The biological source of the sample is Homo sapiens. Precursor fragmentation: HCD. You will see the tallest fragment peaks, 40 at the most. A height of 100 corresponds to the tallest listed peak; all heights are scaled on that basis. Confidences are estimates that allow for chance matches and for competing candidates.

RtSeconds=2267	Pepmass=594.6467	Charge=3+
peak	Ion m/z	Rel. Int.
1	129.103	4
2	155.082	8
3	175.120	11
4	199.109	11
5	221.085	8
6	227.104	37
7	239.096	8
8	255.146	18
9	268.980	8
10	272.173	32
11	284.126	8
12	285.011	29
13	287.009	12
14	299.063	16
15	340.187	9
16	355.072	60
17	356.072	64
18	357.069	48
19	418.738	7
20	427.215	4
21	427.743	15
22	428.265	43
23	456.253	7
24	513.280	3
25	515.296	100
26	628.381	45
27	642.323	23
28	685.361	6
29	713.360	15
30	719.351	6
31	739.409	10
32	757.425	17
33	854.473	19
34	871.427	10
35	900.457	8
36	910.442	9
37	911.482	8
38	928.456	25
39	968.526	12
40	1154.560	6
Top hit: AREVGEATGGPELSGVPR 99%
Mods: none
Monoisotopic mass: 1780.9068 Da
Mass error: +6.4 ppm
Share of listed intensity explained: 66%
Bond coverage: 13 of 17
Source protein: Brevican core protein (BCAN, Q96GW7)
Position in protein: 562-579
Neutral mass: 1780.918 Da
Order not fixed by the main ion series: A1-V4, G15-V16
Peak labels: {"int(GP)": 155.08, "y1": 175.12, "int(PE-CO)": 199.11, "int(PE)": 227.10, "y2-NH3": 255.15, "y2": 272.17, "int(GPE)": 284.13, "int(PEL)": 340.19, "y8-H2O++": 418.74, "b9-H2O++": 427.22, "y8++": 427.74, "y4": 428.27, "b4": 456.25, "b5": 513.28, "y5": 515.30, "y6": 628.38, "b6": 642.32, "a7": 685.36, "b7": 713.36, "y7-H2O": 739.41, "y7": 757.43, "y8": 854.47, "b9": 871.43, "a10": 900.46, "b10-H2O": 910.44, "b10": 928.46, "y10": 968.53, "b12": 1154.56}